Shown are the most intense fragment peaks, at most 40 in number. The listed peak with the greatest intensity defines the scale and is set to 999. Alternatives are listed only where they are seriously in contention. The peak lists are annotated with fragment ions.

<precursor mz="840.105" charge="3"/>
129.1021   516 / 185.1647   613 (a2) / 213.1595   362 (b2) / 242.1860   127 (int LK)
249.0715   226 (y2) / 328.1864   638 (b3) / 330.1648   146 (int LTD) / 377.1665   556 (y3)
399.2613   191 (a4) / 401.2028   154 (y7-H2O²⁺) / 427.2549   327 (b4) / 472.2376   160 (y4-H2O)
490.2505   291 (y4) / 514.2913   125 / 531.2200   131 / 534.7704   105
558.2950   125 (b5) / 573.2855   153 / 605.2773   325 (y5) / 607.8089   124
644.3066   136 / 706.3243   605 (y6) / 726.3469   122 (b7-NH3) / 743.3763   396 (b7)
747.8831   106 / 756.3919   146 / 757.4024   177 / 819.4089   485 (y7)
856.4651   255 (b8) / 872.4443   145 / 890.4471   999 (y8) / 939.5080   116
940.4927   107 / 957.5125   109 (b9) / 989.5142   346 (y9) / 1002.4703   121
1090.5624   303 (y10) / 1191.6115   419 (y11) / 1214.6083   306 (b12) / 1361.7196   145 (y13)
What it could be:
* VIDVMNALTEAGITTVALTDLKDD: firm
PTMs: none
Chemical formula: C108H184N26O40S
Matched intensity: 80%

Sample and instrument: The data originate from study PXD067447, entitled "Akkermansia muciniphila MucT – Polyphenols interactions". This sample is of Akkermansia muciniphila ATCC BAA-835 origin. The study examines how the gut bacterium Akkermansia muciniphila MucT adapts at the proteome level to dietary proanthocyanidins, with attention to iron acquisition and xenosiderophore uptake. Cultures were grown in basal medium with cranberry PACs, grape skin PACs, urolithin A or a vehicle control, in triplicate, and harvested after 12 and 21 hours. Conditions of this sample: strain: MucT (ATCC BAA-835); material: cells; medium: basal medium; treatment: vehicle control; time: 21 h. Peptides were produced with trypsin as the protease. The peptide ions were fragmented by HCD; the mass spectrometer was Orbitrap Exploris 480.